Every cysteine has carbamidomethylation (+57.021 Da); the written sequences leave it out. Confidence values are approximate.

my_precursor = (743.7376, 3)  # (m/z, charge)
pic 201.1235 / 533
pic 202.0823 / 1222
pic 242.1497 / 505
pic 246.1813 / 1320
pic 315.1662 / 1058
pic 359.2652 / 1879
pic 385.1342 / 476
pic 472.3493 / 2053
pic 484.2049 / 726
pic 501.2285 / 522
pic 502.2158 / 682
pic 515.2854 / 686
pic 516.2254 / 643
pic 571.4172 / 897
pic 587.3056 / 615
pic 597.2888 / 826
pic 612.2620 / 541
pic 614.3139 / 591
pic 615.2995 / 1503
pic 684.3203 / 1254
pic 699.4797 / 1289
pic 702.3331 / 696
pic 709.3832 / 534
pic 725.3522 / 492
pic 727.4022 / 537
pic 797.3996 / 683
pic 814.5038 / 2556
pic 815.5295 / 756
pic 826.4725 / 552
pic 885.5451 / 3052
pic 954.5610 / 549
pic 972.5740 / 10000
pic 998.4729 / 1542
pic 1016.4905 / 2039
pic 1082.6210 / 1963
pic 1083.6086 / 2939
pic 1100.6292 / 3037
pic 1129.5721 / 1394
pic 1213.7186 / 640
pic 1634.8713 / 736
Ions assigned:
246.1813: y2+
359.2652: y3+
472.3493: y4+
571.4172: y5+
699.4797: y6+
814.5038: y7+
885.5451: y8+
972.5740: y9+
1100.6292: y10+
1213.7186: y11+
502.2158: b5+
615.2995: b6+
702.3331: b7+
1016.4905: b10+
1129.5721: b11+
954.5610: y9-H2O+
1082.6210: y10-H2O+
1083.6086: y10-NH3+
484.2049: b5-H2O+
597.2888: b6-H2O+
684.3203: b7-H2O+
797.3996: b8-H2O+
998.4729: b10-H2O+
587.3056: a6+
201.1235: LS internal
202.0823: SN internal
242.1497: LQ internal
315.1662: ISN internal
Rank 1: VGN[+0.9840]TELSISNLQSADQVLLVK, probability 0.90
Elemental formula: C96H165N25O35
Theoretical neutral mass: 2228.1900 Da
Precursor mass error: +0.4 ppm
Matched intensity: 87%
Protein's organism: Flavobacterium johnsoniae
Precursor neutral mass: 2228.191 Da

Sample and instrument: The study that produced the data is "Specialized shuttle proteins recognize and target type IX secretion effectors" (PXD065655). Sample source (organism): Flavobacterium johnsoniae. Recorded for this sample: strain: CJ1827 (streptomycin-resistant derivative of ATCC 17061); material: cell lysate; medium: Casitone Yeast Extract (CYE); extract: anti-GFP co-immunoprecipitation after DSSO cross-linking. The proteins had been digested by trypsin. Instrument: Q Exactive Plus. Multiply charged fragments may be listed at their singly charged m/z, since the data were charge-deconvoluted.